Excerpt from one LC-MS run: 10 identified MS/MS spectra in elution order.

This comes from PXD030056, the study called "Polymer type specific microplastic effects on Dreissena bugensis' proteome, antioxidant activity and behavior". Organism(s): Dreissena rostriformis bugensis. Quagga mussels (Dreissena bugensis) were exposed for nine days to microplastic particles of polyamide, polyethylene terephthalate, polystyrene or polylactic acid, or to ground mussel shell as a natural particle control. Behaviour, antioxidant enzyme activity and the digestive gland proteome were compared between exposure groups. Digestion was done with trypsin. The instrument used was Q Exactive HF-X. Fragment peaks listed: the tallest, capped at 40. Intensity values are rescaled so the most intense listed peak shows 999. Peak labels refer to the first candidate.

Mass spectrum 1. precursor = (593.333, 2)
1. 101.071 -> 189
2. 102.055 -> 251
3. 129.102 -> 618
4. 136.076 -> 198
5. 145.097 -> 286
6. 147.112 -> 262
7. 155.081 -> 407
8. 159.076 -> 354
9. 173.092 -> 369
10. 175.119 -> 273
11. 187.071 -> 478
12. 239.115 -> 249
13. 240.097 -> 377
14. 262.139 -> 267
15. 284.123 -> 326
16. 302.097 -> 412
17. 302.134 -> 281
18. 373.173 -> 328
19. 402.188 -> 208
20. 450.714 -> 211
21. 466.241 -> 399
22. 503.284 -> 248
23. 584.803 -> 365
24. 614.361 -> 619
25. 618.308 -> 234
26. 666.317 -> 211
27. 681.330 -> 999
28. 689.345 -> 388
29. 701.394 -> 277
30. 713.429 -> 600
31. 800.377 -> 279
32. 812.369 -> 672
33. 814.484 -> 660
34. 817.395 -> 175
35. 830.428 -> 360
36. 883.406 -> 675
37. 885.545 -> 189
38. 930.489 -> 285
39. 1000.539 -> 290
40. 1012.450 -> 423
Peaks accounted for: y1 at 175.119; y6 at 701.394; y7 at 830.428; immonium Q at 101.071; immonium E at 102.055
Peptide matches: {"INKELQDLGR": "90%"}
PTMs: none
Calculated mass: 1184.6513 Da
Backbone bonds with an ion: 3 of 9
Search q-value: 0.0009
Precursor neutral mass: 1184.651 Da

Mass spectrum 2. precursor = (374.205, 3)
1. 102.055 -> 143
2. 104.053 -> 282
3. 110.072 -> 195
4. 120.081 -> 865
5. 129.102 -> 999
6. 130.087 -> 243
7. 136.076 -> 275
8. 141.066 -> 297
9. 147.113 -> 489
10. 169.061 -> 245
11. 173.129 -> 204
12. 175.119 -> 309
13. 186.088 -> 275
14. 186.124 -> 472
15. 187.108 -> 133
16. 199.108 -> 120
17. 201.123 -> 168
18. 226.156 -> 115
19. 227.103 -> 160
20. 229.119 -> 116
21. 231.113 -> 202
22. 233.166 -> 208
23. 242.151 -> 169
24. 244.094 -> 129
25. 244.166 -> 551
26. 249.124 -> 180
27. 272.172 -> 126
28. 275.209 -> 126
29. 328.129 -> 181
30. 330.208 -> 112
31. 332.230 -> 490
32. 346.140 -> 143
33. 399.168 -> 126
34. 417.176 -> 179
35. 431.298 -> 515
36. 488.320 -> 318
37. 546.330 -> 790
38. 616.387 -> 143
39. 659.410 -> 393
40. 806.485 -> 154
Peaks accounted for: y1 at 147.113; y2 at 275.209; y3 at 332.230; y4 at 431.298; y5 at 546.330; y6 at 659.410; y6++ at 330.208; y7 at 806.485; b2 at 186.088; y1-H2O at 129.102; y1-NH3 at 130.087; b2-NH3 at 169.061; int(GK) at 186.124; int(ID-CO) at 201.123; int(ID) at 229.119; int(NE) at 244.094; immonium E at 102.055; immonium F at 120.081
Peptide matches: {"ANEFIDVGKK": "99%"}
PTMs: none
Calculated mass: 1119.5924 Da
Backbone bonds with an ion: 8 of 9
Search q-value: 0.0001
Precursor neutral mass: 1119.593 Da

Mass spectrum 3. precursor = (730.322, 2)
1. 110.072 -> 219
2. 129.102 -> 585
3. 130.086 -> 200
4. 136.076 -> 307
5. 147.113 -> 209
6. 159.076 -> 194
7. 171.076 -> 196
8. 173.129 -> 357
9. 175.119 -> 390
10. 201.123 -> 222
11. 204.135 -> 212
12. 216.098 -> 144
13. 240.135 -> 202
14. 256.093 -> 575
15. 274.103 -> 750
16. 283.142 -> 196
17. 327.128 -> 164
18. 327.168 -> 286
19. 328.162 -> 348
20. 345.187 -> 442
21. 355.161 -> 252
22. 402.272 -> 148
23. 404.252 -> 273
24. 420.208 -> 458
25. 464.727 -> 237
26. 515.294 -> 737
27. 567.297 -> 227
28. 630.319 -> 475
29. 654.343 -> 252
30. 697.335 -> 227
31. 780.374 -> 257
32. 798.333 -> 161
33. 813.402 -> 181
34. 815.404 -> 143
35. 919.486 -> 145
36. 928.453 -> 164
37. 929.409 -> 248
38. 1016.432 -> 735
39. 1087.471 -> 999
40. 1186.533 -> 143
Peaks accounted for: y1 at 147.113; y4 at 404.252; y6 at 654.343; y8 at 929.409; y9 at 1016.432; y10 at 1087.471; y11 at 1186.533; b3 at 274.103; y1-H2O at 129.102; y1-NH3 at 130.086; b3-H2O at 256.093; b4-H2O at 355.161; immonium Y at 136.076
Peptide matches: {"GDTVASC[Carbamidomethyl]DSYGTVK": "99%"}
PTMs: carbamidomethylation on C7
Calculated mass: 1458.6297 Da
Backbone bonds with an ion: 7 of 13
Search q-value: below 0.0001
Precursor neutral mass: 1458.629 Da

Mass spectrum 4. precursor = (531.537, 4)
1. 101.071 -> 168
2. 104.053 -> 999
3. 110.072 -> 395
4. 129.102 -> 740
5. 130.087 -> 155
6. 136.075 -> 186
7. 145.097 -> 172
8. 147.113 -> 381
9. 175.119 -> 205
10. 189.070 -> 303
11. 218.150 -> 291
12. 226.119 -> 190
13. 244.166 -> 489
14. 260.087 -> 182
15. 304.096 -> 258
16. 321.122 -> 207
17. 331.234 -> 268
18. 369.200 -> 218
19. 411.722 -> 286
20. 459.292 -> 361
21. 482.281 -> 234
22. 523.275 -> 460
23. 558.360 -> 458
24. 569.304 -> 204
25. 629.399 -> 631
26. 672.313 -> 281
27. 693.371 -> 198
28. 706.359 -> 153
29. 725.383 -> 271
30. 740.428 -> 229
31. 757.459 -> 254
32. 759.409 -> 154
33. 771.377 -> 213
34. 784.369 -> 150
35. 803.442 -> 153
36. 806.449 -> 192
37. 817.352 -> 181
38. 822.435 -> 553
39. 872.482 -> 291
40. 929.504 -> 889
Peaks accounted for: y1 at 147.113; y2 at 244.166; y5 at 569.304; y6 at 706.359; y1-H2O at 129.102; y1-NH3 at 130.087; a2 at 145.097; immonium Q at 101.071; immonium H at 110.072
Peptide matches: {"ATDKTFVDKLVAQHSTHPK": "90%"}
PTMs: none
Calculated mass: 2122.1171 Da
Backbone bonds with an ion: 4 of 18
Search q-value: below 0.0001
Precursor neutral mass: 2122.119 Da
Another precursor seems to contribute: MGDQAVQLAK/2 at m/z 530.78, with b2 at 189.070; y2 at 218.150; b3 at 304.096; y3 at 331.234; y4 at 459.292; y5 at 558.360; y6 at 629.399; y7 at 757.459; y8 at 872.482; y9 at 929.504

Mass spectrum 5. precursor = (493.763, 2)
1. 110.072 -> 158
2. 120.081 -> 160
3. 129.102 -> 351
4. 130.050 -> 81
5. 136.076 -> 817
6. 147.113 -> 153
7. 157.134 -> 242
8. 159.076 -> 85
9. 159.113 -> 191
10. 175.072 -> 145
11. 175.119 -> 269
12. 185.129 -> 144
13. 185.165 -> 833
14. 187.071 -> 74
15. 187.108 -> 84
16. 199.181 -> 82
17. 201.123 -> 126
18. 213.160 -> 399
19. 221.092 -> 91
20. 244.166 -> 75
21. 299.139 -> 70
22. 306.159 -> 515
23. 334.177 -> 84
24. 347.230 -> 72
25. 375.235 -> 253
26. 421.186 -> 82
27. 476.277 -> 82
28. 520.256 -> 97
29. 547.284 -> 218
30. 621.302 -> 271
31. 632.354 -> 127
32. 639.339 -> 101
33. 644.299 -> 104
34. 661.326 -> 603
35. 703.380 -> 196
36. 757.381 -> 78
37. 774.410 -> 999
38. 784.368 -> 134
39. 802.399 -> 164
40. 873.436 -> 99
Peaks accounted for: y1 at 147.113; y3 at 347.230; y4 at 476.277; y5 at 639.339; y6 at 802.399; y7 at 873.436; b2 at 185.129; y1-H2O at 129.102; a2 at 157.134; immonium Y at 136.076
Peptide matches: {"LAYYETVK": "99%"}
PTMs: none
Calculated mass: 985.5120 Da
Backbone bonds with an ion: 6 of 7
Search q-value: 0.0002
Precursor neutral mass: 985.511 Da

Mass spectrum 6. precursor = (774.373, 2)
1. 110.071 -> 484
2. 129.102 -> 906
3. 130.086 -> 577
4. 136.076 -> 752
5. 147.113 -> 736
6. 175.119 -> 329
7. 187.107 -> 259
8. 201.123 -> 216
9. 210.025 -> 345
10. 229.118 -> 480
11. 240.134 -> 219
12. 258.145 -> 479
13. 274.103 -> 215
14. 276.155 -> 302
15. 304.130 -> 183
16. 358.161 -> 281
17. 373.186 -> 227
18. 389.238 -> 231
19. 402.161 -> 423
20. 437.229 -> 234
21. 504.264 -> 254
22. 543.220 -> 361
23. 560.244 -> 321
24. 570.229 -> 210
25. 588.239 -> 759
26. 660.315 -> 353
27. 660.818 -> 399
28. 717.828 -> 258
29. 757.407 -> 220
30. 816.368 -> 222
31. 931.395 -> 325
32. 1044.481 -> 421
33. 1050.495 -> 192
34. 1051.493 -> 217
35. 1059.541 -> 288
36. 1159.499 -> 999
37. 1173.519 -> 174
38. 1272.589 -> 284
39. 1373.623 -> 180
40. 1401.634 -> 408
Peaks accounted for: y1 at 147.113; y2 at 276.155; y3 at 389.238; y4 at 504.264; y9 at 1059.541; y11++ at 660.315; y12++ at 717.828; b2 at 229.118; b3 at 358.161; b7 at 816.368; b9 at 1044.481; b10 at 1159.499; b11 at 1272.589; b12 at 1401.634; y1-H2O at 129.102; y1-NH3 at 130.086; y2-H2O at 258.145; a2 at 201.123; y11++ isotope at 660.818
Peptide matches: {"IDEMGNRIDDLEK": "99%"}
PTMs: none
Calculated mass: 1546.7297 Da
Backbone bonds with an ion: 9 of 12
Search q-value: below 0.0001
Precursor neutral mass: 1546.731 Da

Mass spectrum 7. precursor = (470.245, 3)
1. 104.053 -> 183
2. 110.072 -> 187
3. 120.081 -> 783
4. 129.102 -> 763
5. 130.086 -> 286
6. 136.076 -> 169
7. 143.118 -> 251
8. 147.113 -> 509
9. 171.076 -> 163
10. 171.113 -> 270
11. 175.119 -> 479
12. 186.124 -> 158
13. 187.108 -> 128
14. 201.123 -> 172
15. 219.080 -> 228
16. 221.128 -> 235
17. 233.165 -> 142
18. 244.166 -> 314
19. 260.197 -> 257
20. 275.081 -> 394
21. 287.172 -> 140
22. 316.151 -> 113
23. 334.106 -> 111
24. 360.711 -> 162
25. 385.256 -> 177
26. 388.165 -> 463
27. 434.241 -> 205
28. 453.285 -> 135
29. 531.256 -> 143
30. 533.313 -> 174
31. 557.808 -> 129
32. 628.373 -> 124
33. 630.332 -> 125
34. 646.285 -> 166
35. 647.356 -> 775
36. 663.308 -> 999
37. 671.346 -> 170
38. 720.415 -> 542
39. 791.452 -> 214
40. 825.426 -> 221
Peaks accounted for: y1 at 147.113; y2 at 260.197; y4 at 533.313; y5 at 647.356; b2 at 186.124; b3 at 287.172; b4 at 434.241; b6 at 663.308; y1-H2O at 129.102; y1-NH3 at 130.086; y5-NH3 at 630.332; b5-NH3 at 531.256; b6-NH3 at 646.285; int(NC[Carbamidomethyl]) at 275.081; int(NC[Carbamidomethyl]L) at 388.165; immonium F at 120.081
Peptide matches: {"KGTFNDVNC[Carbamidomethyl]LIK": "99%"}
PTMs: carbamidomethylation on C9
Calculated mass: 1407.7180 Da
Backbone bonds with an ion: 8 of 11
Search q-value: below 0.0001
Precursor neutral mass: 1407.713 Da

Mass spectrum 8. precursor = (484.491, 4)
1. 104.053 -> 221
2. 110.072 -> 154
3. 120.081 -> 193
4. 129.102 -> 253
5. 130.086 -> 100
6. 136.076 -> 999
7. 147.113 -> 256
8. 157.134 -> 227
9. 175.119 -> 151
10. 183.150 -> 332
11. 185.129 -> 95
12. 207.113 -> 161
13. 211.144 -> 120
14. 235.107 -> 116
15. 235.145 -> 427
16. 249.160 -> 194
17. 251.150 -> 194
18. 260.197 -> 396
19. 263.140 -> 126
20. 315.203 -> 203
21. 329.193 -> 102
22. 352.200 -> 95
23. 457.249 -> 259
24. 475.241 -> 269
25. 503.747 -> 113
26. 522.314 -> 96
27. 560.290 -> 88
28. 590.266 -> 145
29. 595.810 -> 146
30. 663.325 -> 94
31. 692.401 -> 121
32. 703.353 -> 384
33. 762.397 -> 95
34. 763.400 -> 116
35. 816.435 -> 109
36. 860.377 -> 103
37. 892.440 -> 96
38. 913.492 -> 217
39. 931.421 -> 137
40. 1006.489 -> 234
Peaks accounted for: y1 at 175.119; y3 at 475.241; y4 at 590.266; y6 at 816.435; y7 at 913.492; y7++ at 457.249; b2 at 251.150; b3 at 352.200; int(PI-CO) at 183.150; int(PI) at 211.144; immonium M at 104.053; immonium H at 110.072; immonium Y at 136.076
Peptide matches: {"IHTYTSSTMPIIDHYR": "99%"}
PTMs: none
Calculated mass: 1933.9356 Da
Backbone bonds with an ion: 7 of 15
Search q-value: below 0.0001
Precursor neutral mass: 1933.935 Da

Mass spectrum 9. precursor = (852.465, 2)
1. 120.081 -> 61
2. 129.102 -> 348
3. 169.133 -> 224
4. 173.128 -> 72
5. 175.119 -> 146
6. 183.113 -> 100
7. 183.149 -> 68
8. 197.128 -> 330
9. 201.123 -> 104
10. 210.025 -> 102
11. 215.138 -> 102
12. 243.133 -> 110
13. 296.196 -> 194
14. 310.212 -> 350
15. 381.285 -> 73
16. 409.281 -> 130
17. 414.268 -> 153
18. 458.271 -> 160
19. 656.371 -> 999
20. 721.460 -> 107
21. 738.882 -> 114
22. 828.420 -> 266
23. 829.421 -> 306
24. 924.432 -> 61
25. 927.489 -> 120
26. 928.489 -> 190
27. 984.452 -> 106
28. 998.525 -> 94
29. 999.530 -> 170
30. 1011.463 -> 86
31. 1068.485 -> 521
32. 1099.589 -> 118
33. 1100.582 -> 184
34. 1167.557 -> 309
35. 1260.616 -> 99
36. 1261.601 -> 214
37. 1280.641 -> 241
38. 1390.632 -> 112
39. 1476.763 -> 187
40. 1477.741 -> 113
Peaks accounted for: y1 at 175.119; y8 at 924.432; y9 at 1011.463; y10 at 1068.485; y11 at 1167.557; y12 at 1280.641; y14 at 1476.763; y14++ at 738.882; int(VPV) at 296.196; int(PVL) at 310.212; int(VPVL) at 409.281; immonium F at 120.081
Peptide matches: {"KVPVLVGSC[Carbamidomethyl]TGFVANR": "90%"}
PTMs: carbamidomethylation on C9
Calculated mass: 1702.9189 Da
Backbone bonds with an ion: 7 of 15
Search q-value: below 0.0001
Precursor neutral mass: 1702.915 Da

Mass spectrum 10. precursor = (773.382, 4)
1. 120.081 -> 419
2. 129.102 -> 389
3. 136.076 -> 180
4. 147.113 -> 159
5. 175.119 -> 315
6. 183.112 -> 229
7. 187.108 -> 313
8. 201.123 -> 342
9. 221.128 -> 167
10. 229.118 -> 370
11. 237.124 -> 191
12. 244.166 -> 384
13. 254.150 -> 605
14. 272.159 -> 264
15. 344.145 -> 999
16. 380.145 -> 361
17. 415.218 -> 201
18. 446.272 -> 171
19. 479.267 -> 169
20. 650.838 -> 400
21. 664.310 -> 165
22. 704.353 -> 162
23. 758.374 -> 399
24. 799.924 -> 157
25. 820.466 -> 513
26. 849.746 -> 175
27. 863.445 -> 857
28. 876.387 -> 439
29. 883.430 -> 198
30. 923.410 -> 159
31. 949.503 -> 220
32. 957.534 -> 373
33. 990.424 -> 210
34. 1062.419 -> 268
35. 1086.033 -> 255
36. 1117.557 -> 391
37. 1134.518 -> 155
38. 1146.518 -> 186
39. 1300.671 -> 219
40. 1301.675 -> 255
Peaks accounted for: y1 at 175.119; y4 at 446.272; y8 at 820.466; y9 at 957.534; y9++ at 479.267; y10 at 1117.557; y14++ at 758.374; y16++ at 863.445; y23+++ at 849.746; y24+++ at 883.430; b2 at 229.118; b3 at 344.145; a2 at 201.123; int(VS) at 187.108; int(GLT-H2O) at 254.150; int(GLT) at 272.159; int(TYD) at 380.145; immonium F at 120.081; immonium Y at 136.076
Peptide matches: {"LDDVTYDVSKNDPLGNNLC[Carbamidomethyl]HGGFIGLTR": "90%"}
PTMs: carbamidomethylation on C19
Calculated mass: 3089.4876 Da
Backbone bonds with an ion: 11 of 27
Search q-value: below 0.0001
Precursor neutral mass: 3089.499 Da